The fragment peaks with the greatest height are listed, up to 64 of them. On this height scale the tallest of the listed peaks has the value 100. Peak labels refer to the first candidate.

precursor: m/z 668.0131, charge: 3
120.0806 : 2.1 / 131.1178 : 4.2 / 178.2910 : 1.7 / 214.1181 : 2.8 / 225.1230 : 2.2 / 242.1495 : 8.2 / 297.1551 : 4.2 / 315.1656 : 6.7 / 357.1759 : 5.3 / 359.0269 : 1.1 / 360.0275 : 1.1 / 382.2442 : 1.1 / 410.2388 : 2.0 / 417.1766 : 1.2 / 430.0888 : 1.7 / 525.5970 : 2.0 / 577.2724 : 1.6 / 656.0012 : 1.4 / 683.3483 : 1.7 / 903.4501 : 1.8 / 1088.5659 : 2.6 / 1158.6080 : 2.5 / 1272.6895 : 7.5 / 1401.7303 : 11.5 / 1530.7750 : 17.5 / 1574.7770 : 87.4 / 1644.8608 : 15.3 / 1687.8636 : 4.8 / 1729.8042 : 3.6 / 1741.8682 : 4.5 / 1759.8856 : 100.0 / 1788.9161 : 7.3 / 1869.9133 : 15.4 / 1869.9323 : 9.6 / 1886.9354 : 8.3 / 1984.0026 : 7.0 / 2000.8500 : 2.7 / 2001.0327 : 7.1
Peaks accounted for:
- y8, 903.4501
- y11, 1158.6080
- y15, 1574.7770
- y16, 1687.8636
- y17, 1788.9161
- b2, 214.1181
- b3, 315.1656
- b3-H2O, 297.1551
- b4-H2O, 410.2388
- int. PGFD, 417.1766
- immonium F, 120.0806
Likeliest peptide: VNTIPGFDGVVKDADEAVR
Chance of being right: 90%
Calculated mass: 2001.0167 Da; Explained intensity: 33%; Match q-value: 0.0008; Stretches of unproven order: V1-N2, P5-D8, G9-V11, K12-R19

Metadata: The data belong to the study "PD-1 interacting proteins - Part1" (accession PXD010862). Taxonomy: Mus musculus. Sample details: material: CD4+ effector T cells; extract: Strep-Tactin affinity purification of PD-1 complexes. Proteolytic enzyme: trypsin. The data come from Orbitrap Fusion Lumos. Charge deconvolution was applied to those fragments whose charge was readable.